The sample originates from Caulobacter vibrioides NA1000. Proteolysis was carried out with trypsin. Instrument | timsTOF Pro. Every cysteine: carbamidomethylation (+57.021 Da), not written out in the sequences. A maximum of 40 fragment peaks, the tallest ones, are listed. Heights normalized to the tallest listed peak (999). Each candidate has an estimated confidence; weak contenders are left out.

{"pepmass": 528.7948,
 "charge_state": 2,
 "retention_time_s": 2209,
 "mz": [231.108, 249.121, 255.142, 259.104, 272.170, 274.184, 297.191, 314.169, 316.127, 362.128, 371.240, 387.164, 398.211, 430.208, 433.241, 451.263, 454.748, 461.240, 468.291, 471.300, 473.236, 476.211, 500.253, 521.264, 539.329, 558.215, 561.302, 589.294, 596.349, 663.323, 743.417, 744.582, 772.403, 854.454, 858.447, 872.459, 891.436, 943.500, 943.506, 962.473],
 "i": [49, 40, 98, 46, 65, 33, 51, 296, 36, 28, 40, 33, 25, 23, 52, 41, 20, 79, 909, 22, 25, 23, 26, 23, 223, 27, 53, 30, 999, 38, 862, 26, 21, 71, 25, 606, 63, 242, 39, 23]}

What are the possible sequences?
LAEFGAPVPR
Confidence: near certain, 99%

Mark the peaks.
y2 272.170
y3 371.240
y4 468.291
y5 539.329
y6 596.349
y7 743.417
y8 872.459
y9 943.500
b3 314.169
b4 461.240
b6 589.294
y2-NH3 255.142
y4-NH3 451.263
y8-H2O 854.454
b5-H2O 500.253
a4 433.241
a6 561.302

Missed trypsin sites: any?
No.

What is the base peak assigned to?
Peak m/z 596.349 -> y6: the last 6 residues (GAPVPR), charge 1+.

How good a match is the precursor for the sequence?
We calculate m/z 528.7955, so the error is -1.3 ppm.

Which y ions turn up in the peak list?
y2, y3, y4, y5, y6, y7, y8 and y9.